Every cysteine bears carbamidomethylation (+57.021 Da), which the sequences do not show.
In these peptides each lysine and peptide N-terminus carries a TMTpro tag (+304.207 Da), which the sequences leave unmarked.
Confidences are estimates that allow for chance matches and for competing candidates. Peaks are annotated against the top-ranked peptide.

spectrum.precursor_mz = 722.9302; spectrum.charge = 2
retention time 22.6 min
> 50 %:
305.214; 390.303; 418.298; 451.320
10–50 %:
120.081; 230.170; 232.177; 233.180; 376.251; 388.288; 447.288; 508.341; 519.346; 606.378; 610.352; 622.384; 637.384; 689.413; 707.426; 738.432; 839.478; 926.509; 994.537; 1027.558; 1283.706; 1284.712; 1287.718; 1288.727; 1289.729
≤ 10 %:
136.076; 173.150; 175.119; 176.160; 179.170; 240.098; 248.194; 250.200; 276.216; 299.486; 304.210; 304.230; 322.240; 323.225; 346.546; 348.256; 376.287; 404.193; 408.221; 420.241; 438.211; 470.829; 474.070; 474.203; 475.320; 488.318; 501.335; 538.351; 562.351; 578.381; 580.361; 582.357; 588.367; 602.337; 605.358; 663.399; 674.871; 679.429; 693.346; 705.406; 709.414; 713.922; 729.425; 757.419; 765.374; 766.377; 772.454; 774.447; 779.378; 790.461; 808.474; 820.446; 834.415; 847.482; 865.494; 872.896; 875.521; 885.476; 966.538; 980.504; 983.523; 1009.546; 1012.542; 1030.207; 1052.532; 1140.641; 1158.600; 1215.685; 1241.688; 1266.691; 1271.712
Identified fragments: [(451.32, "y1"), (580.36, "y2"), (637.38, "y3"), (738.43, "y4"), (839.48, "y5"), (420.24, "y5++"), (926.51, "y6"), (1027.56, "y7"), (418.30, "b1"), (519.35, "b2"), (606.38, "b3"), (707.43, "b4"), (808.47, "b5"), (865.49, "b6"), (994.54, "b7"), (562.35, "y2-H2O"), (1009.55, "y7-H2O"), (501.34, "b2-H2O"), (588.37, "b3-H2O"), (689.41, "b4-H2O"), (790.46, "b5-H2O"), (847.48, "b6-H2O"), (390.30, "a1"), (578.38, "a3"), (679.43, "a4"), (966.54, "a7"), (713.92, "precursor-H2O++"), (305.21, "cleaved tag")]
Sequence: ITSTTGEK
Probability: 99%
Mods: only the fixed ones; Molecular formula: C50[13C]14H111N11[15N]4O21; Calculated mass: 1443.8430 Da; Error: +2.0 ppm; Matched intensity: 52%; Bonds covered: 7 of 7; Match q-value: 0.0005; Order taken from the database: none

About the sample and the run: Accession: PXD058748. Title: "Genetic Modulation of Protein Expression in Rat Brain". organism=Rattus norvegicus. Recorded for this sample: material: whole brain. Proteolysis was carried out with trypsin. Which instrument and fragmentation? Orbitrap Fusion and HCD.